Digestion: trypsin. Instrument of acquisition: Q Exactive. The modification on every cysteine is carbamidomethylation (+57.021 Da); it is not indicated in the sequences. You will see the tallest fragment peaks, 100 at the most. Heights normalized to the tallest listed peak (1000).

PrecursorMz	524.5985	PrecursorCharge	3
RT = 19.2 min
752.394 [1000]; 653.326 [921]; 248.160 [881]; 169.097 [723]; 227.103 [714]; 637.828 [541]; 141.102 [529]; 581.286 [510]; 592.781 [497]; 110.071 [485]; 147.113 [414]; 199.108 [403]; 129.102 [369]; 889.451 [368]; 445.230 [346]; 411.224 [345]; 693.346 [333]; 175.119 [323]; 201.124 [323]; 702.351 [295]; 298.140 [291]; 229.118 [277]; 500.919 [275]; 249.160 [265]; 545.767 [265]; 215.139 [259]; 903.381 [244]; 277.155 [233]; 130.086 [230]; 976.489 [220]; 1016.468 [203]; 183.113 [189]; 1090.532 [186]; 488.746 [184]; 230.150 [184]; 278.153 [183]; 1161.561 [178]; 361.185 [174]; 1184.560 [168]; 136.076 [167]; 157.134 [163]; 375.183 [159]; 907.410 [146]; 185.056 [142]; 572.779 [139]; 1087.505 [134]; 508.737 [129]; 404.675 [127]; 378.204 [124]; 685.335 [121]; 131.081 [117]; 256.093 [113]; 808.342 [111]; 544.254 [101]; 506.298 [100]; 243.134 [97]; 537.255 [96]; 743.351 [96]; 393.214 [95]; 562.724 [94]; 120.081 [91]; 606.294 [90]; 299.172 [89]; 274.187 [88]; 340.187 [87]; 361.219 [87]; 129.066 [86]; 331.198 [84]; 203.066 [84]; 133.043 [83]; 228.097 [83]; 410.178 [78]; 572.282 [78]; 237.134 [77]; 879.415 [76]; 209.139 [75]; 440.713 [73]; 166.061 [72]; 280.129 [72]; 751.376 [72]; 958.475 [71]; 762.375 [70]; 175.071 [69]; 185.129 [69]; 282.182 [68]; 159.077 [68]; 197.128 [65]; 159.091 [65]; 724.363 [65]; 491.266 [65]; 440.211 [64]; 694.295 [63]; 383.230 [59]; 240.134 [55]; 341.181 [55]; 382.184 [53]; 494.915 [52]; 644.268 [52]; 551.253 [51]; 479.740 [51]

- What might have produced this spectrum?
  APEIANSHVEYSVR, high, 99%

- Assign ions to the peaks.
  110.071  imm(H)
136.076  imm(Y)
141.102  a2
157.134  internal IA-CO
169.097  b2
175.119  y1
185.129  internal IA
199.108  internal PE-CO
209.139  internal HV-CO
215.139  internal EI-CO
227.103  internal PE
237.134  internal HV
243.134  internal EI
274.187  y2
280.129  b3-H2O
298.140  b3
299.172  internal IAN
340.187  internal PEI
361.219  y3
383.230  a4
393.214  b4-H2O
410.178  internal ANSH
411.224  b4
445.230  y7^2
479.740  y8-H2O^2
488.746  y8^2
500.919  y13^3
537.255  y9-NH3^2
545.767  y9^2
572.282  y10-H2O^2
581.286  y10^2
606.294  b11^2
637.828  y11^2
653.326  y5
693.346  y12-H2O^2
702.351  y12^2
752.394  y6
889.451  y7
958.475  y8-H2O
976.489  y8
1090.532  y9
1161.561  y10
Likely interfering peptide: LDSAPAICHDNVMK (3+), giving y1 147.113, b2 229.118, y2 278.153, y4 491.266, y6 743.351, y7 903.381, y8 1016.468, y9 1087.505, y10 1184.560